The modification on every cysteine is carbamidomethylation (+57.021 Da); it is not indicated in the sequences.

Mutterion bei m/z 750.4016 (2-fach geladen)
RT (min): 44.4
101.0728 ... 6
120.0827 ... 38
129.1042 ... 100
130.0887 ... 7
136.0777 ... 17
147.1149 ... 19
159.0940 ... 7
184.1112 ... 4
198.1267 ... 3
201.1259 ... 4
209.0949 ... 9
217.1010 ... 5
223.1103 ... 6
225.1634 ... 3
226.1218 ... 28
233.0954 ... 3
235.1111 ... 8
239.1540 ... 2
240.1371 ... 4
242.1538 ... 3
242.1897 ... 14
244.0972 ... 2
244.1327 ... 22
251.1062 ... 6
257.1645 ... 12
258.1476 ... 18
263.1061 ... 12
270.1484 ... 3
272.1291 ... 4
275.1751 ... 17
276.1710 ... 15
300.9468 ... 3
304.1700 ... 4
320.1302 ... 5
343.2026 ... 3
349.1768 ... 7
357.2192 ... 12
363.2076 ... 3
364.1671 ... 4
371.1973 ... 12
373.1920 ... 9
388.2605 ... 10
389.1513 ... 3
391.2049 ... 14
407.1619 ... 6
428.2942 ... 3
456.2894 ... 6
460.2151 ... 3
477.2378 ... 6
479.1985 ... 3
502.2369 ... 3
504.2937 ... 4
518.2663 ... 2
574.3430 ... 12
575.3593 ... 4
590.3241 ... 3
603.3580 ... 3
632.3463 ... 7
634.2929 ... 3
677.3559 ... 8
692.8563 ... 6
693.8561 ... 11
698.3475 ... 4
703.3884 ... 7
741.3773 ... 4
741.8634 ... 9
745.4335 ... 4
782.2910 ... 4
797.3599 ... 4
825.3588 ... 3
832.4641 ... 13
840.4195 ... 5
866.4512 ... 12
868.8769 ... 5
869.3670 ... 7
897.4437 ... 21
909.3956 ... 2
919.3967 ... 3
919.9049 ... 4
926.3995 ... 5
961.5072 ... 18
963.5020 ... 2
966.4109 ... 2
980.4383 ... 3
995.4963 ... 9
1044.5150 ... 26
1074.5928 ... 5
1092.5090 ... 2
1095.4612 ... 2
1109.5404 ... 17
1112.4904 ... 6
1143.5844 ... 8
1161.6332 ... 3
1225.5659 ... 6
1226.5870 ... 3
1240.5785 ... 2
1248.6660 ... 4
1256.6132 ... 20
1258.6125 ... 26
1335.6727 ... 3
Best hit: LKDVFGYSLQSDK
Probability: 99%
Modifications: none; Chemical formula: C68H106N16O22; Intensity explained: 45%; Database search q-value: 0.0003; From protein: Mannose-6-phosphate isomerase (manA, A0AAW8R8Z0); Residues: 21-33; Order not fixed by the main ion series: S11-D12
Ion assignments: 101.0728 (Q immonium), 120.0827 (F immonium), 129.1042 (y1-H2O), 130.0887 (y1-NH3), 136.0777 (Y immonium), 147.1149 (y1), 225.1634 (b2-NH3), 242.1897 (b2), 244.1327 (y2-H2O), 304.1700 (VFG internal), 343.2026 (KDV internal), 349.1768 (y3), 357.2192 (b3), 428.2942 (a4), 456.2894 (b4), 460.2151 (y4-NH3), 477.2378 (y4), 575.3593 (a5), 590.3241 (y5), 603.3580 (b5), 677.3559 (y6), 693.8561 (y12++), 840.4195 (y7), 897.4437 (y8), 1044.5150 (y9), 1143.5844 (y10), 1258.6125 (y11), 1335.6727 (b12-H2O)

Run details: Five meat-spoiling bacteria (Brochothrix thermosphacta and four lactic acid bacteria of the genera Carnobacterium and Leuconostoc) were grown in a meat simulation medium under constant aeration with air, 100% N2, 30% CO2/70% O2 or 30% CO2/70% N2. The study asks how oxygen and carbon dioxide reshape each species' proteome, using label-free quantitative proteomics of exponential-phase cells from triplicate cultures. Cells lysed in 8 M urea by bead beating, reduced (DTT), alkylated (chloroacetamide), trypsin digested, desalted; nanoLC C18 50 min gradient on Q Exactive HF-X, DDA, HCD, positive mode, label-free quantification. Experimental condition: material: bacterial cells; medium: meat simulation medium; time: exponential growth phase. Digested with trypsin. Measured on Q Exactive HF-X (HCD).